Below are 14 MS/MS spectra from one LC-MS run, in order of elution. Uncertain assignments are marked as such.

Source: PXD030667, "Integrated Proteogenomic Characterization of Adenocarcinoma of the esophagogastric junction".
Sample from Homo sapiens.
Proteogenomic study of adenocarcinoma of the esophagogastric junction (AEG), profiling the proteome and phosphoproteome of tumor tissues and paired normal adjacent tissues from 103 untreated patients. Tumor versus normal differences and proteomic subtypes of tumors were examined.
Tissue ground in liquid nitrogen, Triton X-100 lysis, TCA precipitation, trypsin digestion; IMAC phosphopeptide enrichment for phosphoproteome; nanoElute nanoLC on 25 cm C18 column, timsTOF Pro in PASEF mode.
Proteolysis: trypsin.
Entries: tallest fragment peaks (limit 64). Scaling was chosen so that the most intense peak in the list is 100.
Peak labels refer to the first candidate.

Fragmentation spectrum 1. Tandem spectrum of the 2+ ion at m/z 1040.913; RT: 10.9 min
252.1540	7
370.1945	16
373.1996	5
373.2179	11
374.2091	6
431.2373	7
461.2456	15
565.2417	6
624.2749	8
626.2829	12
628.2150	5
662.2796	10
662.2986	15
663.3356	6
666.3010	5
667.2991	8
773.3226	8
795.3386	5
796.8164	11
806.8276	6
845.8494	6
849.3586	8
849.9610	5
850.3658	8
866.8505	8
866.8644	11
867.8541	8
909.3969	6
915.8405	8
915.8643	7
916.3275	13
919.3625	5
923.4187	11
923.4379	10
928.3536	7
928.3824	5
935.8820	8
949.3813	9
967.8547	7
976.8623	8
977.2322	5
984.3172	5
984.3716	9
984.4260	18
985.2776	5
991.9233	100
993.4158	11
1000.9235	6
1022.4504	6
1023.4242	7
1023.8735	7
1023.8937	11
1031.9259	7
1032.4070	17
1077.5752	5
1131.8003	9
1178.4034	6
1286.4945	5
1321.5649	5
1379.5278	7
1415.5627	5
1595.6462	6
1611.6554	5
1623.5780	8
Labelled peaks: 991.92 is precursor-H3PO4++, 1032.41 is precursor-NH3++, 370.19 is b3-H2O, 662.30 is y6, 984.37 is y16++, 915.84 is y15++, 773.32 is y7-H2O, 866.85 is y15-H3PO4++, 967.85 is b16++, 1595.65 is y14-H3PO4, 1286.49 is y11, 1321.56 is b11-H3PO4, 795.34 is b6, 666.30 is b5
Best candidate: LHHYDERS[Phospho]DGESDSPEK (strong)
Bond coverage: 6 of 16
Organism: Homo sapiens

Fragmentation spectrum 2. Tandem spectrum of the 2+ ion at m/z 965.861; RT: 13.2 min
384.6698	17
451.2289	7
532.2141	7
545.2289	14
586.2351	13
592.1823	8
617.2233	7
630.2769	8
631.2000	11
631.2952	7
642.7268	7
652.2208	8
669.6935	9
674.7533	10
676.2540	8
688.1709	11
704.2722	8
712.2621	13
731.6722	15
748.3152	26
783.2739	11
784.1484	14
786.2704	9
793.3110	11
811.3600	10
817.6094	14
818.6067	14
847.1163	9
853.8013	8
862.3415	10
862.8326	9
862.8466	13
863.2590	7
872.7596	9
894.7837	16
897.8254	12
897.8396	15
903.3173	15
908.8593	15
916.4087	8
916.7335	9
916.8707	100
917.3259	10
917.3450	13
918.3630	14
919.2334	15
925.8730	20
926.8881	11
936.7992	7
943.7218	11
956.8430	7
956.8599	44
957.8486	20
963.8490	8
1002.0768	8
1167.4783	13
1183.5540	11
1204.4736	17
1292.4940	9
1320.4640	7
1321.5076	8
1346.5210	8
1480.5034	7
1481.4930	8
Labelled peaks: 916.87 is precursor-H3PO4++, 956.86 is precursor-H2O++, 748.32 is b6, 652.22 is y10-NH3++, 630.28 is y5, 1320.46 is y10, 451.23 is b4, 1480.50 is y11
Best candidate: HIAEC[Carbamidomethyl]HPEC[Carbamidomethyl]S[Phospho]PNEDR (strong)
Bond coverage: 4 of 14
Organism: Homo sapiens

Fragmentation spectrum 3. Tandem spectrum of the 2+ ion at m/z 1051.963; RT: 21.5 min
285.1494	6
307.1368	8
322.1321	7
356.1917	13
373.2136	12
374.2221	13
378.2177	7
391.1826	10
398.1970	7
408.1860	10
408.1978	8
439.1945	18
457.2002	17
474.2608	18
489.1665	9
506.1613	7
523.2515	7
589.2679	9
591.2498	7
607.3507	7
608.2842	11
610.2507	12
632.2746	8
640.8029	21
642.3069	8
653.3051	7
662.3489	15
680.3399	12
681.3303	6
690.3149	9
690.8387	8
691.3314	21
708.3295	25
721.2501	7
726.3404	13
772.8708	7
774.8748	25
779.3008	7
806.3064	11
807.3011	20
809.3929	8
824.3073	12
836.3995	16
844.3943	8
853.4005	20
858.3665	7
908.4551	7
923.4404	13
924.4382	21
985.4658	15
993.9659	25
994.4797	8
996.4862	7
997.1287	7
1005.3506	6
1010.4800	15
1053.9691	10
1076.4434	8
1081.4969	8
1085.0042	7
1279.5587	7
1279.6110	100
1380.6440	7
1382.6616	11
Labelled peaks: 1279.61 is y13, 774.87 is y16++, 924.44 is b10-H3PO4, 474.26 is y4, 457.20 is b5-H3PO4, 836.40 is y8, 1010.48 is y10, 662.35 is y6, 923.44 is y9, 356.19 is y3-NH3, 726.34 is y15++, 373.21 is y3, 824.31 is b8, 806.31 is b8-H2O, 1081.50 is y11, 690.84 is y14++, 809.39 is y17-H3PO4++, 1380.64 is y14, 858.37 is y17++
Best candidate: SNVSS[Phospho]PATPTASSSSSTTPTR (strong)
Bond coverage: 12 of 20
Organism: Homo sapiens

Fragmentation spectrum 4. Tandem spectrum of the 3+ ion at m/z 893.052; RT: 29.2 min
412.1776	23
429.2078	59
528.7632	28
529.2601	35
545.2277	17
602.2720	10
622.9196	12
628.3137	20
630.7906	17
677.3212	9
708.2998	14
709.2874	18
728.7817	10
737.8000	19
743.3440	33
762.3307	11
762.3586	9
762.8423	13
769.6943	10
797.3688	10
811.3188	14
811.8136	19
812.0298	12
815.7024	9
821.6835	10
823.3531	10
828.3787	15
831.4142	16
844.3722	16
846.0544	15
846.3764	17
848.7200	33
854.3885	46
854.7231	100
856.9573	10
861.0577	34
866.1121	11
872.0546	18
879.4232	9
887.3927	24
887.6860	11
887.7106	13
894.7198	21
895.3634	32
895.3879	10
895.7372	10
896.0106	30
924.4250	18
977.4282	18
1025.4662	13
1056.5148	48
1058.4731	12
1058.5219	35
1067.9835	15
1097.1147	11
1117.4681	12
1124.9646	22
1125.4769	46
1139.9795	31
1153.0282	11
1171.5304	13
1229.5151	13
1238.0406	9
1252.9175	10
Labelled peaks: 429.21 is y4, 1056.51 is y10, 529.26 is y10++ isotope, 743.34 is y14++, 1139.98 is y20++, 528.76 is y10++, 887.39 is precursor-NH3+++, 412.18 is y4-NH3, 1124.96 is b20++, 628.31 is internal PQHPPA, 924.43 is b8, 545.23 is b5-NH3, 630.79 is y12++, 831.41 is y8, 828.38 is y16-H3PO4++, 708.30 is b6-NH3, 1025.47 is b9, 602.27 is y11++, 677.32 is y7-NH3
Best candidate: QQAAYYAQTS[Phospho]PQGM[Oxidation]PQHPPAPQGQ (strong)
Bond coverage: 9 of 23
Organism: Homo sapiens

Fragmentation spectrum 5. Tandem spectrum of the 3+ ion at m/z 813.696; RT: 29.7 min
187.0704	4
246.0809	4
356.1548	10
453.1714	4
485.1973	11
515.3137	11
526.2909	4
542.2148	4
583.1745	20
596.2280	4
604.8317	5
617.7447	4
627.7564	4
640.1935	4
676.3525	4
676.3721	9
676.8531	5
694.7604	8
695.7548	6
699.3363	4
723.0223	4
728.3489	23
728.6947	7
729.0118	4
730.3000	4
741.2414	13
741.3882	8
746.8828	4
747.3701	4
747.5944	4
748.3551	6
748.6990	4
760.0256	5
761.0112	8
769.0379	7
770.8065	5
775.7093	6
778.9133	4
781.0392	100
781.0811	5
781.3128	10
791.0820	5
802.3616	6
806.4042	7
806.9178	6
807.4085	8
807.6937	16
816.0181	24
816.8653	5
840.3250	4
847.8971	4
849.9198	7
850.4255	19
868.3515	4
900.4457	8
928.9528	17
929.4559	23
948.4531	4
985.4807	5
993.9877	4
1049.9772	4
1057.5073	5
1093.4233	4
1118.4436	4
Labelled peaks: 781.04 is precursor-H3PO4+++, 929.46 is y19++ isotope, 583.17 is b5, 928.95 is y19++, 807.69 is precursor-H2O+++, 741.24 is b7, 515.31 is y5, 485.20 is b5-H3PO4, 356.15 is b4-H3PO4, 676.37 is y14++, 900.45 is y18++, 694.76 is b13++, 849.92 is y17++, 806.40 is y16++, 1057.51 is y21++, 640.19 is b6, 542.21 is b6-H3PO4, 526.29 is y11++, 730.30 is b8-H3PO4, 187.07 is internal EG
Best candidate: T[Phospho]GSQEGTSMEGSRPAAPAEPGTLK (weak); else TGS[Phospho]QEGTSMEGSRPAAPAEPGTLK (very weak)
Organism: Homo sapiens

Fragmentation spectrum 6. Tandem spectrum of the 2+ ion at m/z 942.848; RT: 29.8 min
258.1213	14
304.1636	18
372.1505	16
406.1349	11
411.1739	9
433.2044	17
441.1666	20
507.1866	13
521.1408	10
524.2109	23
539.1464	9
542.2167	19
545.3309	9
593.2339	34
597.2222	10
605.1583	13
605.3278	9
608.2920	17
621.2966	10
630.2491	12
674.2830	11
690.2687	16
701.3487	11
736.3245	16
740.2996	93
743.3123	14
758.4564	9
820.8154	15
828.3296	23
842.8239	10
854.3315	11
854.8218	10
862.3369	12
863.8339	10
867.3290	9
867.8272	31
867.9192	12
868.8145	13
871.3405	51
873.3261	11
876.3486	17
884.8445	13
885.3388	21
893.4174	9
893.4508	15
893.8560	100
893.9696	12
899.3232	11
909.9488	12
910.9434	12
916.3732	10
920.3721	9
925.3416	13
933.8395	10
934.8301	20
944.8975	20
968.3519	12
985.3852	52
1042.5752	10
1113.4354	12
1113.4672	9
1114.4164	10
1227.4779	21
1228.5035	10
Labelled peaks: 893.86 is precursor-H3PO4++, 740.30 is y5, 985.39 is y7, 871.34 is y6, 593.23 is y4, 1227.48 is y9, 304.16 is y2, 433.20 is y3, 372.15 is b4-H3PO4, 1113.44 is y8, 968.35 is y7-NH3, 674.28 is b7-H3PO4, 916.37 is b9-H3PO4, 933.84 is precursor-H2O++, 539.15 is b5-H2O
Best candidate: NSTS[Phospho]STNQNMFC[Carbamidomethyl]EER (weak); else NS[Phospho]TSSTNQNMFC[Carbamidomethyl]EER (very weak); else NSTSS[Phospho]TNQNMFC[Carbamidomethyl]EER (very weak); else NST[Phospho]SSTNQNMFC[Carbamidomethyl]EER (very weak)
Organism: Homo sapiens

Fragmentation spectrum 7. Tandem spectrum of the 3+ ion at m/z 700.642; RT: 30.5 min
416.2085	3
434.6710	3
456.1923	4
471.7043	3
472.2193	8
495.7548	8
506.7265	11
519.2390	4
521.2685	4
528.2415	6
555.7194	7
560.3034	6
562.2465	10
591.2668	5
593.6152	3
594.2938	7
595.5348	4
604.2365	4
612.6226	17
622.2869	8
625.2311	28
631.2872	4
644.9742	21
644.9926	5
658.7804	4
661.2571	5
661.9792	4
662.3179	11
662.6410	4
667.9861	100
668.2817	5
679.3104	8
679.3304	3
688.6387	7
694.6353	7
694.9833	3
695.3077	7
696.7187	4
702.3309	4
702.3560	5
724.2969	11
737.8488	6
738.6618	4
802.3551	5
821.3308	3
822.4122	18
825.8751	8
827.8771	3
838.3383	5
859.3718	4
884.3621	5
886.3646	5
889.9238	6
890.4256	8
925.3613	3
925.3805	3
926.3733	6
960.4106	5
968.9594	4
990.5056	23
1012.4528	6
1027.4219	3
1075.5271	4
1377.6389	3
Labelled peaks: 667.99 is precursor-H3PO4+++, 990.51 is y9, 644.97 is y17+++, 822.41 is y7, 612.62 is y16+++, 506.73 is b9-H3PO4++, 825.88 is y14++, 495.75 is y9++, 890.43 is y15++ isotope, 694.64 is precursor-H2O+++, 555.72 is b9++, 889.92 is y15++, 1012.45 is b9-H3PO4, 884.36 is b8-H3PO4, 604.24 is b10++, 694.98 is precursor-NH3+++, 593.62 is y15+++
Best candidate: S[Phospho]PGKC[Carbamidomethyl]DQEKPAPSFAC[Carbamidomethyl]LK (strong)
Bond coverage: 7 of 17
Organism: Homo sapiens

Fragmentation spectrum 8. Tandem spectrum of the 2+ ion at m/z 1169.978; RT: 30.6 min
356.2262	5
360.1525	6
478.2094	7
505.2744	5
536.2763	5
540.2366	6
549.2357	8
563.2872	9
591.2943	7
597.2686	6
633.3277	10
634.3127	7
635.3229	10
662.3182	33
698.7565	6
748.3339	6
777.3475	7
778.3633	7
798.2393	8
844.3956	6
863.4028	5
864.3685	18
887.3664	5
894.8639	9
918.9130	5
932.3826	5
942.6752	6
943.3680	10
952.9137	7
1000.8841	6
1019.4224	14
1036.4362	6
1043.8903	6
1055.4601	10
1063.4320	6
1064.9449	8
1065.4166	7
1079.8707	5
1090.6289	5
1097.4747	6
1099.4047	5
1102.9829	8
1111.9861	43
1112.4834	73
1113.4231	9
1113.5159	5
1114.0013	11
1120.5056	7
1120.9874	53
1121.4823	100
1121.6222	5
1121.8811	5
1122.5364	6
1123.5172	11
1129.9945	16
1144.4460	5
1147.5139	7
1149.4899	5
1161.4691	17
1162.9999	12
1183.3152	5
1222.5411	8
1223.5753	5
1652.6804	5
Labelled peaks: 1121.48 is precursor-H3PO4++ isotope, 1120.99 is precursor-H3PO4++, 662.32 is b6, 864.37 is b8, 1161.47 is precursor-NH3++, 1019.42 is y9-H3PO4, 943.37 is y16++, 633.33 is y5, 1113.42 is y19++, 563.29 is a5, 549.24 is internal PQDHA, 1222.54 is b11, 591.29 is b5, 777.35 is b7, 748.33 is y6, 1000.88 is y17++, 932.38 is y8-H3PO4, 1099.40 is y9-H2O
Best candidate: LPQDHADSC[Carbamidomethyl]VVSS[Phospho]DDEELSR (moderate); else LPQDHADSC[Carbamidomethyl]VVS[Phospho]SDDEELSR (very weak); else LPQDHADSC[Carbamidomethyl]VVSSDDEELS[Phospho]R (very weak)
Organism: Homo sapiens

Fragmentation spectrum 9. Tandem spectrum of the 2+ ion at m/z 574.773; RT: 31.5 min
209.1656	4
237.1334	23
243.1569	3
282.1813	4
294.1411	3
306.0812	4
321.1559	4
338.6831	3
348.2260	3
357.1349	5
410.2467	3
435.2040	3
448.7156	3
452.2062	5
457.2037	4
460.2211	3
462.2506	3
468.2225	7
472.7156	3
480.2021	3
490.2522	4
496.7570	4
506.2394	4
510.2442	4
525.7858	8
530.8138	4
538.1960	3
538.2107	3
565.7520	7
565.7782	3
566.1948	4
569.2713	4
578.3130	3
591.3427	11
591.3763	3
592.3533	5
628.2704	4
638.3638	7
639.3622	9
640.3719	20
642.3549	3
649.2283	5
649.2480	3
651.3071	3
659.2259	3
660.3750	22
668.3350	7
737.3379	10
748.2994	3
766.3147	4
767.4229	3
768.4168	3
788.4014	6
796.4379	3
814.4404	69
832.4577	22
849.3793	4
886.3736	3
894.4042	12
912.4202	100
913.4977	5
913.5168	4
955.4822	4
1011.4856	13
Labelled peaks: 912.42 is y8, 814.44 is y8-H3PO4, 237.13 is b2, 660.38 is y6-H3PO4, 1011.49 is y9, 894.40 is y8-H2O, 591.34 is y5, 525.79 is precursor-H3PO4++, 506.24 is y9++, 913.52 is y9-H3PO4, 566.19 is internal PGS[Phospho]PF, 565.78 is precursor-H2O++, 460.22 is b5-H3PO4
Best candidate: HVPGS[Phospho]PFTVK (strong)
Bond coverage: 3 of 9

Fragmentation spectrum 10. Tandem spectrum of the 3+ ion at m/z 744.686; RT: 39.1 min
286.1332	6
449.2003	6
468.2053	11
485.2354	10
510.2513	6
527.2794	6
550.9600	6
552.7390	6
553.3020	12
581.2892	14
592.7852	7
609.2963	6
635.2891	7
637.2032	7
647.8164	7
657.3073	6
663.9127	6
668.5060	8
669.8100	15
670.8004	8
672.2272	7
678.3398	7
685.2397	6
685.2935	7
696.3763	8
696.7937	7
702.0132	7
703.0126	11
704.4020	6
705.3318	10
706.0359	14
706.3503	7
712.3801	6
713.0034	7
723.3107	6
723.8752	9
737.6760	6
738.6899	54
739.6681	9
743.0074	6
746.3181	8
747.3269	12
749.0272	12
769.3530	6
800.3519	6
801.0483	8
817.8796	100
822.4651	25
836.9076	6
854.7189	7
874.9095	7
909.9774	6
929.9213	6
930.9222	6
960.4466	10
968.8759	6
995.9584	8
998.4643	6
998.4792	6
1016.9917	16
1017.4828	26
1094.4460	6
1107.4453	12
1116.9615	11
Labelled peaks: 817.88 is y15++, 738.69 is precursor-H2O+++, 822.47 is y8, 1016.99 is y19++, 669.81 is y12++, 581.29 is b6-NH3, 468.21 is b5-NH3, 960.45 is y18++, 705.33 is y13++, 485.24 is b5, 678.34 is b7-NH3, 696.79 is b13-H2O++, 769.35 is y14++
Best candidate: QALGDIPQAPHDS[Phospho]PPVSPTPK (strong)
Bond coverage: 8 of 20
Organism: Homo sapiens

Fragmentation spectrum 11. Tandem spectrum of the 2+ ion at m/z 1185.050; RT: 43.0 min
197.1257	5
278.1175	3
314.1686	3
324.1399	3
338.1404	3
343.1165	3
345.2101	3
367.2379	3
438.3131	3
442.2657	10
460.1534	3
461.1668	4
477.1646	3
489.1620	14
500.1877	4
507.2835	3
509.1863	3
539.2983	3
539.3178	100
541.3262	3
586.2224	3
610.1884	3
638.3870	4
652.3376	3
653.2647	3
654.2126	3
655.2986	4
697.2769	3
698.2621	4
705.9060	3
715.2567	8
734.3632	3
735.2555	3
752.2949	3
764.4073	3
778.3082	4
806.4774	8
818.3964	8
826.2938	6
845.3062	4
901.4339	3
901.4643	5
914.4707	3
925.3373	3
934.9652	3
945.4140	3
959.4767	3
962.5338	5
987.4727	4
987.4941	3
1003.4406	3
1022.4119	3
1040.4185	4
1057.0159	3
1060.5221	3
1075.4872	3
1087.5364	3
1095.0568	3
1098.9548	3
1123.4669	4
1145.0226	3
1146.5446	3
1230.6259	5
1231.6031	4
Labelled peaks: 539.32 is y5, 489.16 is b4, 442.27 is y4, 806.48 is y8, 715.26 is b6, 826.29 is b7-H2O, 962.53 is y10-H3PO4, 1230.63 is y12, 1040.42 is b9, 461.17 is a4, 638.39 is y6, 345.21 is y3, 1060.52 is y10, 1022.41 is b9-H2O, 1075.49 is b10-CH4SO, 586.22 is b5
Best candidate: M[Oxidation]PDEPEEPVVAVSS[Phospho]PAVPPPTK (moderate); else M[Oxidation]PDEPEEPVVAVS[Phospho]SPAVPPPTK (very weak)
Organism: Homo sapiens

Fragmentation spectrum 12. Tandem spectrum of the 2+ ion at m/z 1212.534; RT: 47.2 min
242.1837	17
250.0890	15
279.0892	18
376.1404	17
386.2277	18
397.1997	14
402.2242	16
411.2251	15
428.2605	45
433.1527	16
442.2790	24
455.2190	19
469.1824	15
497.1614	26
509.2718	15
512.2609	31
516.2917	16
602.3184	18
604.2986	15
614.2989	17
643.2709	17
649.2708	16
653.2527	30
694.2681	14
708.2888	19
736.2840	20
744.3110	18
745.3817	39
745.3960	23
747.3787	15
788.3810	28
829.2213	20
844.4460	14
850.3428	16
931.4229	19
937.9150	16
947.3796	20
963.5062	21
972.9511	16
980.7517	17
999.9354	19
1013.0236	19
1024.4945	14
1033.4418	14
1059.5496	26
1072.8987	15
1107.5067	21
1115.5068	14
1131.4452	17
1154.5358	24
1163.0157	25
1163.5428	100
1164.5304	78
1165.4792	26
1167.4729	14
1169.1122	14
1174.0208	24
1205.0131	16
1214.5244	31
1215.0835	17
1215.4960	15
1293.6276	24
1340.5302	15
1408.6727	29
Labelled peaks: 1163.54 is precursor-H3PO4++, 428.26 is y4, 745.38 is y7, 653.25 is b5, 1408.67 is y13, 1059.55 is y10, 1293.63 is y12, 1131.45 is b9, 242.18 is b2, 844.45 is y8, 1033.44 is b9-H3PO4
Best candidate: LKES[Phospho]DSEFDSFSQVTESPVGR (moderate); else LKESDS[Phospho]EFDSFSQVTESPVGR (very weak)
Organism: Homo sapiens

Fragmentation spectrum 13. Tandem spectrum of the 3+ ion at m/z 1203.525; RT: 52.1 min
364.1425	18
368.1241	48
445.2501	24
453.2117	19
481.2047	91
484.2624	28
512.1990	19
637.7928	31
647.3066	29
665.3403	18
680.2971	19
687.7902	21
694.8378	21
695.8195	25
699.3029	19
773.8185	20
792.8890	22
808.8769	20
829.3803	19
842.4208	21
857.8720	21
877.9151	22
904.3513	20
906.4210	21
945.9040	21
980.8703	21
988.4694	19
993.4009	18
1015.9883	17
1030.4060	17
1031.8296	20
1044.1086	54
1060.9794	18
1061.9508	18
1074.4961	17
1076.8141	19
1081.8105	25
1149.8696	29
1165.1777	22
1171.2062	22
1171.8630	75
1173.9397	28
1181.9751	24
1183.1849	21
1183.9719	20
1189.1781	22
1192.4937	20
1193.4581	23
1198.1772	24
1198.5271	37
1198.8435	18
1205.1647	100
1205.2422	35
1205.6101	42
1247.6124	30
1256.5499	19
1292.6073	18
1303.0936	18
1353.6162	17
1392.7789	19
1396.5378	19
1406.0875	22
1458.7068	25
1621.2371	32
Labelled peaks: 481.20 is b4, 368.12 is b3, 1621.24 is y29++, 637.79 is y11-H3PO4++, 1247.61 is b11, 906.42 is b8, 857.87 is y15++, 808.88 is y15-H3PO4++, 773.82 is y13++, 988.47 is b9-NH3, 453.21 is a4, 1303.09 is y24-H3PO4++, 1353.62 is y25-H3PO4++
Best candidate: M[Oxidation]GYLPVQTVLEGDNMETPASSPQLS[Phospho]HDDTHSR (very weak); else M[Oxidation]GYLPVQTVLEGDNMETPASS[Phospho]PQLSHDDTHSR (very weak); else M[Oxidation]GYLPVQTVLEGDNMETPASSPQLSHDDTHS[Phospho]R (very weak); else M[Oxidation]GYLPVQTVLEGDNMETPASSPQLSHDDT[Phospho]HSR (very weak)
Organism: Homo sapiens

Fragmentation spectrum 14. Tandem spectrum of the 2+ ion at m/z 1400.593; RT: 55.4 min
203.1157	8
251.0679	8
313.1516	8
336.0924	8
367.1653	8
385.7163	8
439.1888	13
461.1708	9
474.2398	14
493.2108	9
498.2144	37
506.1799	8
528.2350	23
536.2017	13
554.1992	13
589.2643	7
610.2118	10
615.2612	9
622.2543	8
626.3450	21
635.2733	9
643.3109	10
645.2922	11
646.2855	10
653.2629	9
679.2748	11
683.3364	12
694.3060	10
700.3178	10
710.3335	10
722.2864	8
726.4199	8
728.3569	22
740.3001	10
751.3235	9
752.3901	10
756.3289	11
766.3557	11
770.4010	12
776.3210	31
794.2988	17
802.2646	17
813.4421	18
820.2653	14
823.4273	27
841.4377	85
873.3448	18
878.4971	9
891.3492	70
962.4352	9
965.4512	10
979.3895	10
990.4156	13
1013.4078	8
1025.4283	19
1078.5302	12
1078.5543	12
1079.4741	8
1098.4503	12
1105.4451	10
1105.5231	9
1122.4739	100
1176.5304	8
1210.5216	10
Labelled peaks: 1122.47 is y10, 841.44 is b10, 498.21 is internal PPSSE, 823.43 is b10-H2O, 626.35 is b7, 1025.43 is y9, 813.44 is a10, 1078.55 is b13-H3PO4, 770.40 is b9, 679.27 is internal PSSEFM, 752.39 is b9-H2O, 1105.45 is y10-NH3, 461.17 is y4-NH3, 493.21 is internal FMDV, 1176.53 is b13, 313.15 is internal SPAG, 336.09 is internal PAS[Phospho]
Best candidate: LLSPAGSSGAPAS[Phospho]PAC[Carbamidomethyl]SSPPSSEFMDVN (weak)